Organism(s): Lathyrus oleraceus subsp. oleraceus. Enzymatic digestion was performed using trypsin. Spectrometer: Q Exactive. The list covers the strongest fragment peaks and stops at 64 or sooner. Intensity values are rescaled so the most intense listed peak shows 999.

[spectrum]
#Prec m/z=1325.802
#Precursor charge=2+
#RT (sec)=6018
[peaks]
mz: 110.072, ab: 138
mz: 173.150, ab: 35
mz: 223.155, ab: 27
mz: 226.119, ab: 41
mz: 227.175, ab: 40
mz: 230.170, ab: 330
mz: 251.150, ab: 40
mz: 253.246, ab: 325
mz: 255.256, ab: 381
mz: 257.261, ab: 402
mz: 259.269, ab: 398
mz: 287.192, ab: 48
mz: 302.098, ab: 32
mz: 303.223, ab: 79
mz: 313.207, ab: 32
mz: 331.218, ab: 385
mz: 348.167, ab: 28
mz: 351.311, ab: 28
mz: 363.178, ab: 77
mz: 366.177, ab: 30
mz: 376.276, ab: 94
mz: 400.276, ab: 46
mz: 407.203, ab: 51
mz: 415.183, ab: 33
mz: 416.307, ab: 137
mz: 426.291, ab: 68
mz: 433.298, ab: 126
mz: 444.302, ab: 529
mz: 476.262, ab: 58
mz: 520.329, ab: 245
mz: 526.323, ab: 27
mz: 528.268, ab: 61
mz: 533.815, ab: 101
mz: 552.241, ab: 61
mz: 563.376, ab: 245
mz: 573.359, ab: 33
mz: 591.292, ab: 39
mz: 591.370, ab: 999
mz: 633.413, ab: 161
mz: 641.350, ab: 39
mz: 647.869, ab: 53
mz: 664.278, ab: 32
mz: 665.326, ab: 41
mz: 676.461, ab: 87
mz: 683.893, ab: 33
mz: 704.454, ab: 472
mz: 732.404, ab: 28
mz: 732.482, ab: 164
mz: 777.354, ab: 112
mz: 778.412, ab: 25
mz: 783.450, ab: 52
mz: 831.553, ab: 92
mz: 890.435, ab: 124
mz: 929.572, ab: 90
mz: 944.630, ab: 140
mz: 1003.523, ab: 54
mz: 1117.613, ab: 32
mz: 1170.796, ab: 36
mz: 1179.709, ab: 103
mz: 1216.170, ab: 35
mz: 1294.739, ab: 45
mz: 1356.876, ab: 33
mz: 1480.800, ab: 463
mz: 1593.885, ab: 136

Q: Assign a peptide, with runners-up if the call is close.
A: (tmt)-TIFLPQHIDADLILVVLSGK(tmt) - secure

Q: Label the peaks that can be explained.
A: y1+ 376.276 | y2+ 433.298 | y3+ 520.329 | y4+ 633.413 | y5+ 732.482 | y6+ 831.553 | y7+ 944.630 | y9+ 1170.796 | y11+ 1356.876 | b1+ 331.218 | b2+ 444.302 | b3+ 591.370 | b4+ 704.454 | b6+ 929.572 | b8+ 1179.709 | b9+ 1294.739 | b11+ 1480.800 | b12+ 1593.885 | b2-H2O+ 426.291 | b3-H2O+ 573.359 | a1+ 303.223 | a2+ 416.307 | a3+ 563.376 | a4+ 676.461 | internal HI-CO 223.155 | internal PQ 226.119 | internal LI 227.175 | internal HI 251.150 | internal DAD 302.098 | internal PQH 363.178 | internal HID 366.177 | internal IDAD 415.183 | internal LPQH 476.262 | internal PQHID 591.292 | H immonium 110.072 | tag ion 230.170

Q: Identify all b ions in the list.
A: b1, b2, b3, b4, b6, b8, b9, b11 and b12.

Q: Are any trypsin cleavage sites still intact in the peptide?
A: Missed sites: 0.

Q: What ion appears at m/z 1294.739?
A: The ion observed at m/z 1294.739 is b9+. It represents the first 9 residues (TIFLPQHID), charge 1+.

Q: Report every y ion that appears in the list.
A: y1, y2, y3, y4, y5, y6, y7, y9 and y11.